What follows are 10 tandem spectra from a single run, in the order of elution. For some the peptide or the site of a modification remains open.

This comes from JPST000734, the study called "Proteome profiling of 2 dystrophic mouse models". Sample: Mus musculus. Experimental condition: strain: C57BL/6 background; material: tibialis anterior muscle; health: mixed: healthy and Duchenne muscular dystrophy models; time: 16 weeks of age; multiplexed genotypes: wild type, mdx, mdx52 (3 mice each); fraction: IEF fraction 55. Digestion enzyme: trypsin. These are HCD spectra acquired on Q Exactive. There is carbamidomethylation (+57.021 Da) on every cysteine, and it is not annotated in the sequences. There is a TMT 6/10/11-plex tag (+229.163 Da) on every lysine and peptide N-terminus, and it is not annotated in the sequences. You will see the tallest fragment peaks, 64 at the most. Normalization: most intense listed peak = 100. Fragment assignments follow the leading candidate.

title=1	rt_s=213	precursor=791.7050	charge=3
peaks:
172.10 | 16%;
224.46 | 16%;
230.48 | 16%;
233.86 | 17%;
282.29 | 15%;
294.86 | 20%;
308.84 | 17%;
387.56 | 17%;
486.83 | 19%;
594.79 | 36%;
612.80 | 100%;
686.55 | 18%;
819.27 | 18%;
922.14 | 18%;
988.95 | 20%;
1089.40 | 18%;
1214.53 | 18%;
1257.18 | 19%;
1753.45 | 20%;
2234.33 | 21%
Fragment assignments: none made
Peptide call: no reliable match

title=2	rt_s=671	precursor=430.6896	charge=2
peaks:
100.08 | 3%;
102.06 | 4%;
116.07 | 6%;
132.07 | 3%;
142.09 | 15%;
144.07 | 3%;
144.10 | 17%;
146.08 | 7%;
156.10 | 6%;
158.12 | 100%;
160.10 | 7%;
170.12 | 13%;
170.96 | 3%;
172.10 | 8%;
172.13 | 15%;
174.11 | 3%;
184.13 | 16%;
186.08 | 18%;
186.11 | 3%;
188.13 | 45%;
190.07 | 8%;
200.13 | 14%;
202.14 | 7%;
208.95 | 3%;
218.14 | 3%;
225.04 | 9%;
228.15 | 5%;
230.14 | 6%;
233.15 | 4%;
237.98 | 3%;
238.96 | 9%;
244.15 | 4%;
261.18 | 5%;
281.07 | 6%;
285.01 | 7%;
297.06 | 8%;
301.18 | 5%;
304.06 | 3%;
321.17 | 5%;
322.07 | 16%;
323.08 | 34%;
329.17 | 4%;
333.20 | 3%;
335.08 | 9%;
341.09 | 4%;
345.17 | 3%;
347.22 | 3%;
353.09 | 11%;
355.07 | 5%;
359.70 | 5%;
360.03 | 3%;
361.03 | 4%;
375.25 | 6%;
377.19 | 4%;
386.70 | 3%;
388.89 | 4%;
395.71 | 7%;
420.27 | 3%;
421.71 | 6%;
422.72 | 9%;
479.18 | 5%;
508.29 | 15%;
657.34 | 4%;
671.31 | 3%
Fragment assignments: none made
Peptide call: unassigned

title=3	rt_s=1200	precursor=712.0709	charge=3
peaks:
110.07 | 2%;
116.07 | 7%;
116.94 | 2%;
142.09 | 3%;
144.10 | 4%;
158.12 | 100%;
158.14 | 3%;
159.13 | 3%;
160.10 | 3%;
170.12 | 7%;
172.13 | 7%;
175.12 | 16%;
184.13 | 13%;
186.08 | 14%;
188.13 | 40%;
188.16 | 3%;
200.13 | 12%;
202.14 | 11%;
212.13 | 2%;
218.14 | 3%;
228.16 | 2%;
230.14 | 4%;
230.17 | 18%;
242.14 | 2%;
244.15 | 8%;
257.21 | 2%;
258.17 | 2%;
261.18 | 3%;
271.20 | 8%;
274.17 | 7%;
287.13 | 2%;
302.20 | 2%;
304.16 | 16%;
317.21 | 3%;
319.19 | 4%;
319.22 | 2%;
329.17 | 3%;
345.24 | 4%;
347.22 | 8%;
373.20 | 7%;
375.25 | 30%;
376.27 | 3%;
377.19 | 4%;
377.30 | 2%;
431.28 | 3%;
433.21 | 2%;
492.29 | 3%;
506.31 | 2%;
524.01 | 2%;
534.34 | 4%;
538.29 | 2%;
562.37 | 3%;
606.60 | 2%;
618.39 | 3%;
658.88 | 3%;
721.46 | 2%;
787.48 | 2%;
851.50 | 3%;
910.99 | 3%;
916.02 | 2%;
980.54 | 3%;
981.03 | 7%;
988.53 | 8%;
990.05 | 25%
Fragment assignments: none made
Peptide call: no confident match

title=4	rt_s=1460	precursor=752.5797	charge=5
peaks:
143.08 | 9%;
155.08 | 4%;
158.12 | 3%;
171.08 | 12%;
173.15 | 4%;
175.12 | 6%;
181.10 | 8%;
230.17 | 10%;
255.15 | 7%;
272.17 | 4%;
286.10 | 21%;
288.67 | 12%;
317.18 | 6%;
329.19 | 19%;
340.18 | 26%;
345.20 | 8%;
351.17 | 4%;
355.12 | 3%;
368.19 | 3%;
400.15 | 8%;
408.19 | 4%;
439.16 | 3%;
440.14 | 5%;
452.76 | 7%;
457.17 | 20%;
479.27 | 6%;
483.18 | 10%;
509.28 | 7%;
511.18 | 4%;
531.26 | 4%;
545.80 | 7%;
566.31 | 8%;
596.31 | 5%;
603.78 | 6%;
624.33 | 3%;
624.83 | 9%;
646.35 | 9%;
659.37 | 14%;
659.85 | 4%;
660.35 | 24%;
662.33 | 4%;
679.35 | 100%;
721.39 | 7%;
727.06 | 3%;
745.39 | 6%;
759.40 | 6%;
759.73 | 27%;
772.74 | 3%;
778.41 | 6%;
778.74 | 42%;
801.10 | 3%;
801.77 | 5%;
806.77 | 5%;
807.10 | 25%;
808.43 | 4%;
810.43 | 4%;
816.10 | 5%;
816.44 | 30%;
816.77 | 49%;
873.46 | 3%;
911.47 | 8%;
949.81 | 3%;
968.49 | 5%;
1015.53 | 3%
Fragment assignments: none made
Peptide call: unknown

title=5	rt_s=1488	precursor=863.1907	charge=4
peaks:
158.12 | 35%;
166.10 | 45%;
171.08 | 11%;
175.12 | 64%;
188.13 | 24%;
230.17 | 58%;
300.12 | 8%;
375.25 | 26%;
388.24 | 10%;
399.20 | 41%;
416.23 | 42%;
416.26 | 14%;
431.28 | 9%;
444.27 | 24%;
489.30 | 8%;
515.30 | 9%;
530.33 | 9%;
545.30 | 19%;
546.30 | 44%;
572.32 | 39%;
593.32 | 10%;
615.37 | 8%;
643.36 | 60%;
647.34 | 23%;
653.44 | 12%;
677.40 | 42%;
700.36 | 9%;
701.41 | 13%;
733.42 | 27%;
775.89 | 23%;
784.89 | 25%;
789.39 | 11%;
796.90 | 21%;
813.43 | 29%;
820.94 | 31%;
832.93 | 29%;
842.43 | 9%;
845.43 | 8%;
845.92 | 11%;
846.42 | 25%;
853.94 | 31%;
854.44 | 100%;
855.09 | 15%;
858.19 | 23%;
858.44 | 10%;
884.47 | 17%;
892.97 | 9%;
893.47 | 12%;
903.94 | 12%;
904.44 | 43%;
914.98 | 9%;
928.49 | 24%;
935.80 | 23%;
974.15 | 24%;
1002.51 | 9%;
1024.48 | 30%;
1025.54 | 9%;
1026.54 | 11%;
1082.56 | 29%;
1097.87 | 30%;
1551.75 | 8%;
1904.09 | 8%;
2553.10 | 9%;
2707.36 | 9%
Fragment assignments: none made
Peptide call: no confident match

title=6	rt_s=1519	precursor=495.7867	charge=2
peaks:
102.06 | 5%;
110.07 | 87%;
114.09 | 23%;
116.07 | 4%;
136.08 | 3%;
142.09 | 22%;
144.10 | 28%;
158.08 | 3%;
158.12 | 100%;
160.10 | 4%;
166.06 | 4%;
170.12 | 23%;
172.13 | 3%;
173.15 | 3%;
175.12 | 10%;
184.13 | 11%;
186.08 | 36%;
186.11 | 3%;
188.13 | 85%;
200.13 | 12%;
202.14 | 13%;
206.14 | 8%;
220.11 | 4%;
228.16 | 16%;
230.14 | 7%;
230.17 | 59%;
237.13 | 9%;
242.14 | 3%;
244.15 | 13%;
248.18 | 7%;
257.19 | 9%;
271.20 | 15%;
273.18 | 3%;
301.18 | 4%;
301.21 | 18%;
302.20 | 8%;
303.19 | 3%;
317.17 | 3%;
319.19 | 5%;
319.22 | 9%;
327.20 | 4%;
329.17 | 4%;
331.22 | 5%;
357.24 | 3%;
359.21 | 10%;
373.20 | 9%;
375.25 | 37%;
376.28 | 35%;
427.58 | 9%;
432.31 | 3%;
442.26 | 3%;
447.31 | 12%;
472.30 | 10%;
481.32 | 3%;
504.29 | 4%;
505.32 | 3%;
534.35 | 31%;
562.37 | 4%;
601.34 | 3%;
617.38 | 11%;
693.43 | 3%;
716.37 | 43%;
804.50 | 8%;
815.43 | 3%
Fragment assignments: none made
Peptide call: no peptide assigned

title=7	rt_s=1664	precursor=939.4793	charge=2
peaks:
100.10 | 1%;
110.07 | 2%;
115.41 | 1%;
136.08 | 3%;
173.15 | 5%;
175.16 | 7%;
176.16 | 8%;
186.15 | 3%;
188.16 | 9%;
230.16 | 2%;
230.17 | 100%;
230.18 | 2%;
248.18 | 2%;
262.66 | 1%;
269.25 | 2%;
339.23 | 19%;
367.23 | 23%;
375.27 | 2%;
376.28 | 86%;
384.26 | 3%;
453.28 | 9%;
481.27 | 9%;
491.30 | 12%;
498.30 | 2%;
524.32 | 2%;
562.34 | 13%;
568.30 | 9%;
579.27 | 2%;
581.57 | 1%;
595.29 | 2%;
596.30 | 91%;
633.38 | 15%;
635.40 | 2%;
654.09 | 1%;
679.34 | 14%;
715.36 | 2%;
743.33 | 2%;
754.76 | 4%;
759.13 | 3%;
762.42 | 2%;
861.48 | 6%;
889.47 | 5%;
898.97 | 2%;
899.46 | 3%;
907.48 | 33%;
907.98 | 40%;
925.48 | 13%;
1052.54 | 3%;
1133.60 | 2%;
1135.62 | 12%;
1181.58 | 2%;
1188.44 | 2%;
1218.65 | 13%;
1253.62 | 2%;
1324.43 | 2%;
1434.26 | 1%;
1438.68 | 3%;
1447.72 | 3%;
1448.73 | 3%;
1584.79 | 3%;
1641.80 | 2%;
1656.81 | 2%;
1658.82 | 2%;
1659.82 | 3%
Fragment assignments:
376.28  y1
491.30  y2
562.34  y3
633.38  y4
762.42  y5
925.48  y6
1135.62  y8
367.23  b1
481.27  b2
596.30  b3
743.33  b4
907.48  y6-H2O
1218.65  y9-CH4SO
1447.72  y11-CH4SO
579.27  b3-NH3
679.34  b4-CH4SO
889.47  b6-CH4SO
1052.54  b7-CH4SO
1181.58  b8-CH4SO
1438.68  b11-CH4SO
339.23  a1
453.28  a2
110.07  immonium H
136.08  immonium Y
230.17  cleaved tag
1448.73  y11-CH4SO M+1
Peptide call: HNDM[+15.9949]PIYEAADK [99%]

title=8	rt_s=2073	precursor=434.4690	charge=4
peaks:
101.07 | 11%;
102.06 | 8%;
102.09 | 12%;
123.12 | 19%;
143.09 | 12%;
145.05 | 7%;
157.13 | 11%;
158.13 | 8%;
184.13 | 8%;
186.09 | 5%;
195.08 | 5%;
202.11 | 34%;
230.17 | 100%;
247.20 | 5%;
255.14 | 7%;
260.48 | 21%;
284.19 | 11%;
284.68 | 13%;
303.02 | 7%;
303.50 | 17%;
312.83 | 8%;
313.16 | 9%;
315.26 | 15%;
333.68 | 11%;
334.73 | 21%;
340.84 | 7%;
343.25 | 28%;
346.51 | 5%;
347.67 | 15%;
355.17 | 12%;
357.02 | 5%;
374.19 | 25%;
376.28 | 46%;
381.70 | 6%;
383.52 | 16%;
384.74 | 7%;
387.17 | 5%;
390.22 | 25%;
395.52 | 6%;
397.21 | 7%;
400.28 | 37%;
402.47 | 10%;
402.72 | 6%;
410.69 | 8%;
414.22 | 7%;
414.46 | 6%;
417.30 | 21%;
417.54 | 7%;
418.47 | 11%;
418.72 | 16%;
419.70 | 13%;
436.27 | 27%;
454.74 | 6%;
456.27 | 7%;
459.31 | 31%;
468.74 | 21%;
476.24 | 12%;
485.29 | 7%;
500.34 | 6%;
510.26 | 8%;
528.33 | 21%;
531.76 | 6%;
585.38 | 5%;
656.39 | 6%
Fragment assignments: none made
Peptide call: unknown

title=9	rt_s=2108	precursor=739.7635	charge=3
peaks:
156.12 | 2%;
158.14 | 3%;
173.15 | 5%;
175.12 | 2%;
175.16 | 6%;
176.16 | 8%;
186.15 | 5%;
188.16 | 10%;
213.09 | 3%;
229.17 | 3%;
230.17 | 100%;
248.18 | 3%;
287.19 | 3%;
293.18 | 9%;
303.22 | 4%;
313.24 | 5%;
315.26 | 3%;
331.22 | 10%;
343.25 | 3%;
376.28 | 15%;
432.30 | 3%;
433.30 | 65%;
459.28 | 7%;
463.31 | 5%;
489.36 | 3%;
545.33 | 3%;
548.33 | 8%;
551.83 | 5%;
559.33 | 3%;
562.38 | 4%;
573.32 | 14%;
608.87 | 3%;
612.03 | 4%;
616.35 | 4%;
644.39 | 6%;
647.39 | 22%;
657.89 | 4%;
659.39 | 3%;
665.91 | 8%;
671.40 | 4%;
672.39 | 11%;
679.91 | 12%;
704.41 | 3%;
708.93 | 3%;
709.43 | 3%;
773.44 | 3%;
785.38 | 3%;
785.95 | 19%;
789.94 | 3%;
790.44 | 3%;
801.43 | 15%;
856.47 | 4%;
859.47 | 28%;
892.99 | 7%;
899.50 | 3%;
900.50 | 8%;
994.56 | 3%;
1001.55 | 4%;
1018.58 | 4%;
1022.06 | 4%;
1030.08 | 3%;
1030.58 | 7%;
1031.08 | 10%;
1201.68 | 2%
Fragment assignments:
376.28  y1
433.30  y2
548.33  y3
647.39  y4
859.47  y6
608.87  y7(2+)
659.39  y8(2+)
708.93  y9(2+)
773.44  y10(2+)
331.22  b1
459.28  b2
573.32  b3
672.39  b4
801.43  b5
900.50  b6
1001.55  b7
679.91  b8(2+)
785.95  b10(2+)
892.99  b12(2+)
671.40  b8-NH3(2+)
303.22  a1
545.33  a3
644.39  a4
213.09  int(PD)
230.17  cleaved tag
709.43  y9(2+) M+1
Peptide call: TQNVEVTKPDVDGK [99%]

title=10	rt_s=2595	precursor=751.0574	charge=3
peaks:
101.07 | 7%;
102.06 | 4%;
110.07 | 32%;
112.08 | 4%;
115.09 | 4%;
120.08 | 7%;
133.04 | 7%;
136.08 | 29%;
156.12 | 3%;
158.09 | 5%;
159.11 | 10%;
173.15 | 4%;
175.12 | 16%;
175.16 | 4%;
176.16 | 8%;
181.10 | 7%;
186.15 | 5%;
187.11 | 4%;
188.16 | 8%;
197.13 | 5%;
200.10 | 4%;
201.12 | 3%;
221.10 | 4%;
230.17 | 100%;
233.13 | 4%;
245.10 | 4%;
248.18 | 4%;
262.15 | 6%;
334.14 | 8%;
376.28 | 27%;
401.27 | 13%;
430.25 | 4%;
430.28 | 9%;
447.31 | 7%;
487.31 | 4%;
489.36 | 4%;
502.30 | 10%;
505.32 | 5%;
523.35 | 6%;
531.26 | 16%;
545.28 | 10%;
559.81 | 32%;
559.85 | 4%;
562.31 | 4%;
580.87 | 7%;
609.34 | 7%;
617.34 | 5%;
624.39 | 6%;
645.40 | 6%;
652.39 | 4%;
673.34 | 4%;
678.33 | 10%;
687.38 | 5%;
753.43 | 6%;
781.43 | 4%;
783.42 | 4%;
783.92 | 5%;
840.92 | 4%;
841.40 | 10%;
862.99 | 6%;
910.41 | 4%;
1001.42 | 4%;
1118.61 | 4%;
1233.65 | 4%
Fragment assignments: none made
Peptide call: no reliable match